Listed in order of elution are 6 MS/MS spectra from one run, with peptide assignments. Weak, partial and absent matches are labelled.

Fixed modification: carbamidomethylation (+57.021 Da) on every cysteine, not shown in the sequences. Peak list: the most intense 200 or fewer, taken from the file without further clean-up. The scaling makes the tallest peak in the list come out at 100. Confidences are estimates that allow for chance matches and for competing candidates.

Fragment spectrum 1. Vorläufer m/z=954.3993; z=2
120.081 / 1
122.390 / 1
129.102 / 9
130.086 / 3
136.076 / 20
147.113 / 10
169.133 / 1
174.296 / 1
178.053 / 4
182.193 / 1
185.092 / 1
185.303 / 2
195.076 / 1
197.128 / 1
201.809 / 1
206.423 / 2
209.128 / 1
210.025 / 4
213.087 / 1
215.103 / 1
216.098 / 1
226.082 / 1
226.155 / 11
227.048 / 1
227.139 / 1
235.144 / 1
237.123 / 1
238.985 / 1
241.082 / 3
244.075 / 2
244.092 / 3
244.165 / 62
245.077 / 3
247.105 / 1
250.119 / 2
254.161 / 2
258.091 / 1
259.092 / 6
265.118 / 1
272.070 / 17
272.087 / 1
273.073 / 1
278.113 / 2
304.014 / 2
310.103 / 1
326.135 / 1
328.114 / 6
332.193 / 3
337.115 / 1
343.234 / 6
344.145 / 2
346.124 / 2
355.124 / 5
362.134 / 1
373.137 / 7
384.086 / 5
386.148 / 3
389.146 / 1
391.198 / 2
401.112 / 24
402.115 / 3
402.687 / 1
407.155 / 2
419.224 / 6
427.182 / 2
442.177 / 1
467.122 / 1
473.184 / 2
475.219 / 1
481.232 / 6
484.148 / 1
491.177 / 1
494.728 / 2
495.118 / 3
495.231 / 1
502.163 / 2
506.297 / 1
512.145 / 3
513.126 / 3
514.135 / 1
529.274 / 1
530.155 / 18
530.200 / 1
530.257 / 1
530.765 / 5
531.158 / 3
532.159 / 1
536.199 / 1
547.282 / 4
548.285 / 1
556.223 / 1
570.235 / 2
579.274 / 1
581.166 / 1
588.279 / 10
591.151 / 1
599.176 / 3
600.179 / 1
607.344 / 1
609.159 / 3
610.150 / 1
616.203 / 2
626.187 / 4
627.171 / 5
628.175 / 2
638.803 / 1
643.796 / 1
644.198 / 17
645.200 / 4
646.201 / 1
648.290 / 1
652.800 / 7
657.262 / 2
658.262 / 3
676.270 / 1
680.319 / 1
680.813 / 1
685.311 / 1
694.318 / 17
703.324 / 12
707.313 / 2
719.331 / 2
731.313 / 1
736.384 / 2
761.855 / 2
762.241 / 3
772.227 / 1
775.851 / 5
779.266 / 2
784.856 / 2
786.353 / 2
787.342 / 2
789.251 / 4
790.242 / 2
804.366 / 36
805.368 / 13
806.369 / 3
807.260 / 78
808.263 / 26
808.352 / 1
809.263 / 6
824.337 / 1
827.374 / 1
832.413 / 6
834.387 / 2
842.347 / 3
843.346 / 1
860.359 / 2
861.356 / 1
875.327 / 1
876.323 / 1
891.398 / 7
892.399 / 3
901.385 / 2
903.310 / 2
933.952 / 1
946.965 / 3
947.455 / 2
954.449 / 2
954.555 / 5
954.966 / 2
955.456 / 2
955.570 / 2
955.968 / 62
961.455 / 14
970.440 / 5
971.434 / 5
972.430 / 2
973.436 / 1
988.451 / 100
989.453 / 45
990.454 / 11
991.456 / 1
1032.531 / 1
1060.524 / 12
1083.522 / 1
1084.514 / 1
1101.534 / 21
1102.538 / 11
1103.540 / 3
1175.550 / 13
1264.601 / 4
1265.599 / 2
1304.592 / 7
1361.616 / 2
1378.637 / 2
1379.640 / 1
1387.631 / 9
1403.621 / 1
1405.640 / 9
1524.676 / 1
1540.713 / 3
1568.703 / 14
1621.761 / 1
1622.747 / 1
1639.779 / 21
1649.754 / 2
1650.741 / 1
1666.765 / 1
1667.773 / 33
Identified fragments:
mz,ion
147.113,y1
332.193,y3
419.224,y4
547.282,y5
707.313,y6
804.366,y7
891.398,y8
988.451,y9
494.728,y9^2
1101.534,y10
1264.601,y11
1378.637,y12
272.070,b2
401.112,b3
530.155,b4
644.198,b5
807.260,b6
129.102,y1-H2O
130.086,y1-NH3
529.274,y5-H2O
530.257,y5-NH3
786.353,y7-H2O
787.342,y7-NH3
970.440,y9-H2O
1083.522,y10-H2O
1084.514,y10-NH3
1361.616,y12-NH3
384.086,b3-NH3
512.145,b4-H2O
513.126,b4-NH3
626.187,b5-H2O
627.171,b5-NH3
789.251,b6-H2O
903.310,b7-NH3
244.075,a2
502.163,a4
616.203,a5
779.266,a6
185.092,internal-PS
213.087,internal-Q[-17.0265]E-CO
216.098,internal-QS
226.082,internal-EN-H2O
241.082,internal-Q[-17.0265]E
244.092,internal-EN
250.119,internal-NY-CO
258.091,internal-PC
259.092,internal-EE
278.113,internal-NY
355.124,internal-EEN-H2O
373.137,internal-EEN
386.148,internal-PCQ
389.146,internal-ENY-H2O
391.198,internal-NYL
407.155,internal-ENY
442.177,internal-PSPC
473.184,internal-SPCQ
530.200,internal-PCQSG
536.199,internal-EENY
570.235,internal-PSPCQ
657.262,internal-PSPCQS
658.262,internal-PCQSGQ
136.076,imm. Y
273.073,b2 isotope
402.115,b3 isotope
495.231,y9^2 isotope
548.285,y5 isotope
628.175,b5-NH3 isotope
645.200,b5 isotope
646.201,b5 2nd isotope
805.368,y7 isotope
806.369,y7 2nd isotope
808.263,b6 isotope
809.263,b6 2nd isotope
892.399,y8 isotope
989.453,y9 isotope
990.454,y9 2nd isotope
991.456,y9 3rd isotope
1102.538,y10 isotope
1103.540,y10 2nd isotope
1265.599,y11 isotope
1379.640,y12 isotope
What it could be:
- CQ[-17.0265]EENYLPSPCQSGQK [fair]

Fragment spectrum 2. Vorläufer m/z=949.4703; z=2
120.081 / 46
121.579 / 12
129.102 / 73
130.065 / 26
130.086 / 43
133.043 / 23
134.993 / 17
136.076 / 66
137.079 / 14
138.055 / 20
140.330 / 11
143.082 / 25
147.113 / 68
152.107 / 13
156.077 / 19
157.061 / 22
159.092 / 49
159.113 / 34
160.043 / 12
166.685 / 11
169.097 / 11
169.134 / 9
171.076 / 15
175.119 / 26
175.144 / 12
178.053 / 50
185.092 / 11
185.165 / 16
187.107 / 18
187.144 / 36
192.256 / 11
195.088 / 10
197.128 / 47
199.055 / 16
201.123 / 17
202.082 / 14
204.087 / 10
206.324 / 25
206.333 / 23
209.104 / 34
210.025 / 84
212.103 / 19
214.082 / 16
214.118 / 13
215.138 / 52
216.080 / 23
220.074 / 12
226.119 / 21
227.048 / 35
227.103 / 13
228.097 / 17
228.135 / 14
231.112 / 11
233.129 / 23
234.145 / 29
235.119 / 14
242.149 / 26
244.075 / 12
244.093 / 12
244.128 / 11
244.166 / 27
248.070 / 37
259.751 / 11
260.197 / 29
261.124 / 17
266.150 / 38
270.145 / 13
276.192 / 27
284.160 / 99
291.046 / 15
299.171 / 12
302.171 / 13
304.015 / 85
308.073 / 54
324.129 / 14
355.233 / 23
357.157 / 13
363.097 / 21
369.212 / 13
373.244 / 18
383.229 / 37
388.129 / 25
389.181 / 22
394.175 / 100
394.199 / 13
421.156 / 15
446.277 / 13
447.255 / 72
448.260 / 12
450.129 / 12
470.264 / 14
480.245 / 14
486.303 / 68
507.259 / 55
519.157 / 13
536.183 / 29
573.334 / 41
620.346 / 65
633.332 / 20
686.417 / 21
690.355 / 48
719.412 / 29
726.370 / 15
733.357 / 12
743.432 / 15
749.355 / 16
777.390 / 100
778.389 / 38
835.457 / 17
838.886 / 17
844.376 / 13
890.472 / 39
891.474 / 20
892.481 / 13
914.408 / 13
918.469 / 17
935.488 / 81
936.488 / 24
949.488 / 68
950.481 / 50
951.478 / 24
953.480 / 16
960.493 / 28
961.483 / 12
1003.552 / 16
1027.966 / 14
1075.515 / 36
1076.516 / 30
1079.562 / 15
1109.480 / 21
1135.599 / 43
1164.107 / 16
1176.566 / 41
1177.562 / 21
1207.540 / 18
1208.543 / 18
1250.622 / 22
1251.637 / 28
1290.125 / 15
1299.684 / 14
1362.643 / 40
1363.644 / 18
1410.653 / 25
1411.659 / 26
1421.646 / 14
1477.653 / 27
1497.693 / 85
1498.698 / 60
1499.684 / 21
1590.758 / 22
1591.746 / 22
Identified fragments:
mz,ion
147.113,y1
234.145,y2
394.175,y3
507.259,y4
620.346,y5
719.412,y6
935.488,y8
1135.599,y10
1250.622,y11
1410.653,y12
1497.693,y13
749.355,y13^2
215.138,b2
302.171,b3
129.102,y1-H2O
130.086,y1-NH3
918.469,y8-NH3
197.128,b2-H2O
284.160,b3-H2O
383.229,b4-H2O
470.264,b5-H2O
187.144,a2
363.097,internal-SCD
450.129,internal-SCDS
133.043,imm. C(cam)
936.488,y8 isotope
1411.659,y12 isotope
1498.698,y13 isotope
What it could be:
- LTSVSCDSISEVLLCSK [firm]

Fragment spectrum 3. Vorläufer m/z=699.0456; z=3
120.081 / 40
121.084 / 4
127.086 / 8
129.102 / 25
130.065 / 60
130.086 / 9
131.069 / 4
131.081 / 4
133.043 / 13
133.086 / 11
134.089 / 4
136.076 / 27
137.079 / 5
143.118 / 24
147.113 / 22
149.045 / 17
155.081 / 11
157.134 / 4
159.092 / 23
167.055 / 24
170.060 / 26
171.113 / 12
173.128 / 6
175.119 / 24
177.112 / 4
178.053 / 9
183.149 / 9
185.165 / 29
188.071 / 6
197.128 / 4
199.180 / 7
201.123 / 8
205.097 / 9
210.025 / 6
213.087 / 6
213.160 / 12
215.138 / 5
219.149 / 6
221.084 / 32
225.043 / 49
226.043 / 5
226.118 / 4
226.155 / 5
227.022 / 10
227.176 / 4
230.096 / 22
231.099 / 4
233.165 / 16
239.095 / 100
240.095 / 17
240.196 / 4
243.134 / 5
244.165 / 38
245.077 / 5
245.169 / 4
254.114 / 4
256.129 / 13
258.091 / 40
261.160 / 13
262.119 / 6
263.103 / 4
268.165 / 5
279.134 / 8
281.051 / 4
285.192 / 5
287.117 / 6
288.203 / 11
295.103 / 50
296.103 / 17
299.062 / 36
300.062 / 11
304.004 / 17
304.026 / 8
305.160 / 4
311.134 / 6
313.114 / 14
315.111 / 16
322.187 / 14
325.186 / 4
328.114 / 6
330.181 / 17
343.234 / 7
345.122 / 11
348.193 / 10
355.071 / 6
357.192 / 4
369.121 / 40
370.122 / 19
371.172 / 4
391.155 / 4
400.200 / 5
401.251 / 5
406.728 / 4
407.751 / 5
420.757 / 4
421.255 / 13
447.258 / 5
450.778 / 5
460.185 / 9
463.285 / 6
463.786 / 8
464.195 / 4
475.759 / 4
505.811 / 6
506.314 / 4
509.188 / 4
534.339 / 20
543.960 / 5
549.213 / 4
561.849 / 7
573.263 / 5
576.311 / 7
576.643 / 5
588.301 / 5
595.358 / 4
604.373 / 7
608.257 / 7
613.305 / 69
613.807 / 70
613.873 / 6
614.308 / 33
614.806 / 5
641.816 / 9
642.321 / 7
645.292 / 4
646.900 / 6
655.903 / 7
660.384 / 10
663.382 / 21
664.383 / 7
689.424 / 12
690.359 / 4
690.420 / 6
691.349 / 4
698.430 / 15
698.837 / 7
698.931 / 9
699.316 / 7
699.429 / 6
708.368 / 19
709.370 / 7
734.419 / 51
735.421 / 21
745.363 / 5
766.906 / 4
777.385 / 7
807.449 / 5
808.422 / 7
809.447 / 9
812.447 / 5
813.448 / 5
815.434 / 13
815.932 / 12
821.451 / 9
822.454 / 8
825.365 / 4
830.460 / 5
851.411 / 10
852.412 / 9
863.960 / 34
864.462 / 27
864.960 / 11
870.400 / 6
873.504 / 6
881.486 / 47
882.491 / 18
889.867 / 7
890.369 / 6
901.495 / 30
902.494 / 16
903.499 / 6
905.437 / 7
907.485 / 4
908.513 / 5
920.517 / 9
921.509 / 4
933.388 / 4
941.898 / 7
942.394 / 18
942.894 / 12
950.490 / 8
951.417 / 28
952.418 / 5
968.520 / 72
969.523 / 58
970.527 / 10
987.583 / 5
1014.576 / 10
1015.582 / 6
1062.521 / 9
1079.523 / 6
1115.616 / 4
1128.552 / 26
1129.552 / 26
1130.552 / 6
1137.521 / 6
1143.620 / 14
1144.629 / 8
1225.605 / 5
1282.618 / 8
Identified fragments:
mz,ion
175.119,y1
288.203,y2
708.368,y5
821.451,y6
920.517,y7
766.906,y13^2
815.434,y14^2
863.960,y15^2
256.129,b3
1062.521,b11
690.359,y5-H2O
131.081,a2
136.076,imm. Y
137.079,imm. Y isotope
709.370,y5 isotope
815.932,y14^2 isotope
822.454,y6 isotope
864.462,y15^2 isotope
864.960,y15^2 2nd isotope
What it could be:
- TGPLPPGPPPEIVIYQELR, carrying a sodium ion in place of a proton (+21.982 Da) at an undetermined site [tentative]

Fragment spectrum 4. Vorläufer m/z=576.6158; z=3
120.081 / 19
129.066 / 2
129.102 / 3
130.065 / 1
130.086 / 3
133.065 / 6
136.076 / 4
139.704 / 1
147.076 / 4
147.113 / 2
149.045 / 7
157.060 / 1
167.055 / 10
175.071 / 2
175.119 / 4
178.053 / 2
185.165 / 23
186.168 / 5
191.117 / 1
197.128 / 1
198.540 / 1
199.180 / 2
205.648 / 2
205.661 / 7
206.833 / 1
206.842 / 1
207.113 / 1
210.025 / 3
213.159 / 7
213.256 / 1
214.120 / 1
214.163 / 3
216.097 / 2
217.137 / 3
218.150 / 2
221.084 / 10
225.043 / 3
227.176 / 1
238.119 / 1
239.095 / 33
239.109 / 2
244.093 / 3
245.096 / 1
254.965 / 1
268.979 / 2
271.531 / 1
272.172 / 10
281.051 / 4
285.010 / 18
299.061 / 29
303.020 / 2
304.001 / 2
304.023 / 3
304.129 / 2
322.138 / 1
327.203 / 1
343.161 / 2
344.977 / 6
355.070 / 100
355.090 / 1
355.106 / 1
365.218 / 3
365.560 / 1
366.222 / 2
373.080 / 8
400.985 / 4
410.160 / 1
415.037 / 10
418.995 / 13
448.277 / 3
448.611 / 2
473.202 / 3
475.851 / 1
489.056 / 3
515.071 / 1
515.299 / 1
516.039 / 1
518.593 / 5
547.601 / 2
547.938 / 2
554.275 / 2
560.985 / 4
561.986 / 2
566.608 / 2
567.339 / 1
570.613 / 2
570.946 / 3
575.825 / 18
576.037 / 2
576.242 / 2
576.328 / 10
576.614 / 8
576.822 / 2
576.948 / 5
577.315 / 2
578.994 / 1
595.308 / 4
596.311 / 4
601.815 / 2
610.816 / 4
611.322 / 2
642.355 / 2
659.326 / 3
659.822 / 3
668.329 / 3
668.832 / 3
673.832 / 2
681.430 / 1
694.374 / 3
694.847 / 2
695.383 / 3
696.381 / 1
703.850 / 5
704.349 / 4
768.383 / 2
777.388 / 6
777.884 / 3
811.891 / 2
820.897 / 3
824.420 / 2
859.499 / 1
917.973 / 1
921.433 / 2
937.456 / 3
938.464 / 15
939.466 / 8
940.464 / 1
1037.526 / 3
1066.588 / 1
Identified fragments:
mz,ion
175.119,y1
272.172,y2
554.275,y9^2
610.816,y10^2
668.329,y11^2
703.850,y12^2
777.388,y13^2
518.593,y13^3
820.897,y14^2
547.601,y14^3
175.071,b2
322.138,b3
601.815,y10-H2O^2
659.326,y11-H2O^2
694.847,y12-H2O^2
768.383,y13-H2O^2
811.891,y14-H2O^2
157.060,b2-H2O
304.129,b3-H2O
147.076,a2
570.613,precursor-H2O^3
576.614,precursor^3
120.081,imm. F
547.938,y14^3 isotope
570.946,precursor-H2O^3 isotope
576.948,precursor^3 isotope
611.322,y10^2 isotope
659.822,y11-H2O^2 isotope
668.832,y11^2 isotope
704.349,y12^2 isotope
777.884,y13^2 isotope
What it could be:
- SSFADISNLLQIEPR with a calcium ion in place of two protons (+37.947 Da) (unlocalised) [tentative]

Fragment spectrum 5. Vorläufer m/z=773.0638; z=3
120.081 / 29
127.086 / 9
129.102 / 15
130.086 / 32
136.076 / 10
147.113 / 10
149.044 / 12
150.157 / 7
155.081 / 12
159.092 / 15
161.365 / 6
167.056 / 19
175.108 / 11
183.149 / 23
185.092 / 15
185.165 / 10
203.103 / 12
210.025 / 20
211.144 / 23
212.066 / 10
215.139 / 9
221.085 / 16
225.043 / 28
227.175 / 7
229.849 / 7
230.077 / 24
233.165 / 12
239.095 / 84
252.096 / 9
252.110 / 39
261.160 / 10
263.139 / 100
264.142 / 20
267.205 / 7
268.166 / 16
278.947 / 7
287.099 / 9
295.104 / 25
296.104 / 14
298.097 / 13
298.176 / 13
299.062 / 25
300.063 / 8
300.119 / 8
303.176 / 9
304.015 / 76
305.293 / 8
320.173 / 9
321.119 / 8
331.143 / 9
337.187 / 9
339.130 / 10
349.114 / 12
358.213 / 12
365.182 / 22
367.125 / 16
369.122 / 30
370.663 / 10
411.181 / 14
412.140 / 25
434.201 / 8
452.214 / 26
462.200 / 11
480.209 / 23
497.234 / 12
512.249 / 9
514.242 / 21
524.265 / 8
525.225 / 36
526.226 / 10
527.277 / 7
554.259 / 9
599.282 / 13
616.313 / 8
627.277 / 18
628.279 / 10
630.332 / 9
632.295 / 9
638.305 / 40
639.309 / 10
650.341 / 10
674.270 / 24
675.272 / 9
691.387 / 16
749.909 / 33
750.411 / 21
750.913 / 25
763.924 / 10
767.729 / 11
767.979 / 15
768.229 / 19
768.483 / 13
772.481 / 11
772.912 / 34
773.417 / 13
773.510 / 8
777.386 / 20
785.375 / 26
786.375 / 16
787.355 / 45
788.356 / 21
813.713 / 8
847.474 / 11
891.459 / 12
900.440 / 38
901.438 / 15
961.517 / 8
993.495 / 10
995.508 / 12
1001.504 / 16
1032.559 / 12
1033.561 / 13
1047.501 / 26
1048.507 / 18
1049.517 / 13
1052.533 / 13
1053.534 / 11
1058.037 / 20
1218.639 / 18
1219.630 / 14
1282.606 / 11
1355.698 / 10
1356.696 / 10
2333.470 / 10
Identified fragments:
mz,ion
303.176,y2
691.387,y5
847.474,y7
961.517,y8
1032.559,y9
1218.639,y10
1355.698,y11
1001.504,y17^2
1058.037,y18^2
203.103,b2
185.092,b2-H2O
298.176,b3-H2O
175.108,a2
120.081,imm. F
159.092,imm. W
1033.561,y9 isotope
1356.696,y11 isotope
What it could be:
- TTLAMQ[+0.9840]AMLHWANGVLFQQR [fair]
- TTLAMQAMLHWANGVLFQQR selected as M+1 [speculative]

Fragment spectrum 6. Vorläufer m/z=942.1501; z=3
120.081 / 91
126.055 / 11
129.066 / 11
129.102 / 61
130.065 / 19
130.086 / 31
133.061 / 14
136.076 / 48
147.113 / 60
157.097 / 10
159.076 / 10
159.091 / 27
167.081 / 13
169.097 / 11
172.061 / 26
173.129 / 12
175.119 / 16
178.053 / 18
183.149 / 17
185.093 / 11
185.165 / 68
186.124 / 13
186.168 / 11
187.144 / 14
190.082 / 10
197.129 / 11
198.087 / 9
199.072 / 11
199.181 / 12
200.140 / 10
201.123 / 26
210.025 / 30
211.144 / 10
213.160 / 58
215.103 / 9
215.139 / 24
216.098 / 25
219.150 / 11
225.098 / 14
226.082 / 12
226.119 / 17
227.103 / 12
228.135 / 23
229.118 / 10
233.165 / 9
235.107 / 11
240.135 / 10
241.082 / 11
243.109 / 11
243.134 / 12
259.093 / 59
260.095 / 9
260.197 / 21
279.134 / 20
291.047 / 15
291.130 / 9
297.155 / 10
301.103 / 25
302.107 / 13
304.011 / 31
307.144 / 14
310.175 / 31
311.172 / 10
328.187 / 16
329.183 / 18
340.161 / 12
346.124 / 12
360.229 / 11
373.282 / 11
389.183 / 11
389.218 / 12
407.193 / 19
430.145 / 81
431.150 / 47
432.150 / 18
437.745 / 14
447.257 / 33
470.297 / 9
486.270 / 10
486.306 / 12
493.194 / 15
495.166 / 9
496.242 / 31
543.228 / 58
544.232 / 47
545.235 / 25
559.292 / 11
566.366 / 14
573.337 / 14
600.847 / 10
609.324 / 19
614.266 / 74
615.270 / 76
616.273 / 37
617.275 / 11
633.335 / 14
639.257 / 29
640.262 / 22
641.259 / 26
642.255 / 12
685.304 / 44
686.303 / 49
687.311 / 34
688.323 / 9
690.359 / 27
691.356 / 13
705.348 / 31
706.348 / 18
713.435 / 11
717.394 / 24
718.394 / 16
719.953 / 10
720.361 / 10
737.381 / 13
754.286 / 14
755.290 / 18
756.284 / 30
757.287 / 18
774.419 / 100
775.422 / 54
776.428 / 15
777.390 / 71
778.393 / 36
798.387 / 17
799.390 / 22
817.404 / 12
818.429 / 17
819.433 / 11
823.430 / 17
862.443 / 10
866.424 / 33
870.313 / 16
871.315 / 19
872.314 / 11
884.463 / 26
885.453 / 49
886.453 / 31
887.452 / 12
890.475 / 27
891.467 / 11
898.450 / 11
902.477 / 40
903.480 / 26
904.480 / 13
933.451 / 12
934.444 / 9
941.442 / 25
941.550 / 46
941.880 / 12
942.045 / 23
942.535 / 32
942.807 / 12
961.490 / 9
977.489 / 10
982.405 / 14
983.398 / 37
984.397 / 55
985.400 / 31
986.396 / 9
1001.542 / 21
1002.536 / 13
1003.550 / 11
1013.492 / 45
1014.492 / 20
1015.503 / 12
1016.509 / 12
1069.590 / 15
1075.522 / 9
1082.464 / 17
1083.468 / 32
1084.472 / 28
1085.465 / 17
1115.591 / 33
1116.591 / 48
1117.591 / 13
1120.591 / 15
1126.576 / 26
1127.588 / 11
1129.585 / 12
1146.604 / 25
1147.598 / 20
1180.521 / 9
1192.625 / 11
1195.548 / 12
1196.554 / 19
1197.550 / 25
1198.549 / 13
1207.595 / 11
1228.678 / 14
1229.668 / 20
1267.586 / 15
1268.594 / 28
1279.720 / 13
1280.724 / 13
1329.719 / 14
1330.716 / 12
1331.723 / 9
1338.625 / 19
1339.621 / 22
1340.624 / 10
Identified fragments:
mz,ion
147.113,y1
260.197,y2
373.282,y3
187.144,y3^2
717.394,y6
774.419,y7
902.477,y8
1001.542,y9
1115.591,y10
1228.678,y11
1329.719,y12
213.160,b2
360.229,b3
447.257,b4
705.348,b6
818.429,b7
1146.604,b10
129.102,y1-H2O
130.086,y1-NH3
884.463,y8-H2O
885.453,y8-NH3
1129.585,b10-NH3
185.165,a2
311.172,internal-ITN-H2O
329.183,internal-ITN
346.124,internal-SEE
493.194,internal-FSEE
120.081,imm. F
186.168,a2 isotope
706.348,b6 isotope
718.394,y6 isotope
775.422,y7 isotope
776.428,y7 2nd isotope
819.433,b7 isotope
886.453,y8-NH3 isotope
887.452,y8-NH3 2nd isotope
903.480,y8 isotope
904.480,y8 2nd isotope
1116.591,y10 isotope
1117.591,y10 2nd isotope
1147.598,b10 isotope
1330.716,y12 isotope
1331.723,y12 2nd isotope
What it could be:
- VIFSEEITNLSQ[+0.9840]MTLNVQGPSCILK selected as M+2 [tentative]
- VIFSEEITN[+0.9840]LSQMTLNVQGPSCILK selected as M+2 [speculative]
- VIFSEEITNLSQMTLNVQGPSCILK selected as M+3 [speculative]

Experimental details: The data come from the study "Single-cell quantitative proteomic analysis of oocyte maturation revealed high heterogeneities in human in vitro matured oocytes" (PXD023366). Sample origin: Homo sapiens. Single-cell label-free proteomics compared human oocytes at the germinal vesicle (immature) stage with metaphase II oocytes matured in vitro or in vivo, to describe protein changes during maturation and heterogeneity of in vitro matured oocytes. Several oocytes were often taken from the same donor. Sample details: material: oocyte (single cell); time: germinal vesicle stage; treatment: none (immature). Enzymatic digestion was performed using trypsin. Setup: Q Exactive HF, HCD.